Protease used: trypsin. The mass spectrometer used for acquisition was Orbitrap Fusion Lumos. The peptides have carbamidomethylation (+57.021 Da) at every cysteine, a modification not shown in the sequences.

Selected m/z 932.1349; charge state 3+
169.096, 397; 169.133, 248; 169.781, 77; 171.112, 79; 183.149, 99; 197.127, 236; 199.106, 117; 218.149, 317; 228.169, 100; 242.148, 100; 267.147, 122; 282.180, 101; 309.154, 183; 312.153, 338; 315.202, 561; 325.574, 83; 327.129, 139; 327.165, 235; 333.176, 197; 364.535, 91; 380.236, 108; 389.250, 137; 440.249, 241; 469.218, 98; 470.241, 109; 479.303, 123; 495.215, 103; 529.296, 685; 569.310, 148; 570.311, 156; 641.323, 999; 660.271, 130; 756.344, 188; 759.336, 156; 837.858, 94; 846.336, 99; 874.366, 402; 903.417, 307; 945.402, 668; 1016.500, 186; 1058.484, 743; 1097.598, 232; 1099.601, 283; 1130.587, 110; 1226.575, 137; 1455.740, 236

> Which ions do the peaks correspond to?
169.096: PA internal, 171.112: PT-CO internal, 199.106: PT internal, 218.149: y2, 242.148: QL internal, 282.180: ALP internal, 309.154: PTQ-H2O internal, 315.202: y3, 327.129: DPN internal, 327.165: PTQ internal, 440.249: LPTQ internal, 495.215: PNDPA internal, 641.323: y6, 660.271: b6, 756.344: y7, 759.336: b7, 874.366: b8, 903.417: y8, 945.402: b9, 1016.500: y9, 1058.484: b10, 1226.575: b12, 1455.740: y13

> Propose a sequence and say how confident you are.
ASHNSYVDALPALPTQLLFDPNDPAK (0.99)